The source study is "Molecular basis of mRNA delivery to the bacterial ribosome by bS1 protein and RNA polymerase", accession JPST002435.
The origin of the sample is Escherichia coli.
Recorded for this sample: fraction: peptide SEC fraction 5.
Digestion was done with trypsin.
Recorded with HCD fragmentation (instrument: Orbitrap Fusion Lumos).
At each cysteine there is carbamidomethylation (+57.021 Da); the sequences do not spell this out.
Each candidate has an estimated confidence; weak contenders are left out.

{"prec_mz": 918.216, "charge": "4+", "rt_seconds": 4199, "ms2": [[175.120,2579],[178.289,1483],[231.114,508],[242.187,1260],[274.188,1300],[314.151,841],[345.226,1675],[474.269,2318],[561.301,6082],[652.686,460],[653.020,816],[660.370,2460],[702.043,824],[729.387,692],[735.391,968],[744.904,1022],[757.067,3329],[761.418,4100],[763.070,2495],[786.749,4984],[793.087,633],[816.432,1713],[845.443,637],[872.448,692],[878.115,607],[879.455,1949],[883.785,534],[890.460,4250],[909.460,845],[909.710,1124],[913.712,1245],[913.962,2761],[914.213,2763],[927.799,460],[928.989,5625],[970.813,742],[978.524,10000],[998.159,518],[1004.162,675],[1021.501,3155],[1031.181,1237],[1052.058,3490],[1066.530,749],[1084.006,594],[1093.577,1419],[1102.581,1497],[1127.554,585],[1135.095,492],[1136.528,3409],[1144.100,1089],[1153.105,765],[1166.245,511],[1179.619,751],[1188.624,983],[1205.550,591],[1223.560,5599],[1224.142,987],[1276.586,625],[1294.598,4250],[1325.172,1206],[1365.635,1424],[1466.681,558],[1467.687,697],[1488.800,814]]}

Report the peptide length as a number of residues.
34 residues.

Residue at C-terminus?
Residue: arginine (R).

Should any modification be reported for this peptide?
The answer is no.

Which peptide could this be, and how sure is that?
GINLLHELVQAHYPGDVVFTTAASDMETVSEAVR (0.99)

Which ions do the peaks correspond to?
175.120 → y1
274.188 → y2
345.226 → y3
474.269 → y4
561.301 → y5
652.686 → b18 3+
653.020 → b18 3+ M+1
660.370 → y6
735.391 → b20 3+
744.904 → b13 2+
761.418 → y7
816.432 → b23 3+
845.443 → b24 3+
872.448 → y8-H2O
879.455 → b16 2+
883.785 → b25 3+
890.460 → y8
913.712 → parent-H2O 4+
913.962 → parent-NH3 4+
914.213 → parent-NH3 4+ M+1
928.989 → b17 2+
978.524 → b18 2+
1004.162 → b28 3+
1021.501 → y9
1052.058 → b19 2+
1093.577 → b20-H2O 2+
1102.581 → b20 2+
1136.528 → y10
1144.100 → b21-H2O 2+
1153.105 → b21 2+
1179.619 → b22-H2O 2+
1188.624 → b22 2+
1205.550 → y11-H2O
1223.560 → y11
1224.142 → b23 2+
1276.586 → y12-H2O
1294.598 → y12
1325.172 → b25 2+
1365.635 → y13
1466.681 → y14
1467.687 → y14 M+1
1488.800 → b13

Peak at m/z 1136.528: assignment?
The ion y10 accounts for m/z 1136.528: the last 10 residues (DMETVSEAVR), charge 1+.

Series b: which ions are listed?
b13, b16, b17, b18, b19, b20, b21, b22, b23, b24, b25 and b28.

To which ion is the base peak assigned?
The signal at m/z 978.524 is annotated b18 2+: the first 18 residues (GINLLHELVQAHYPGDVV), charge 2+.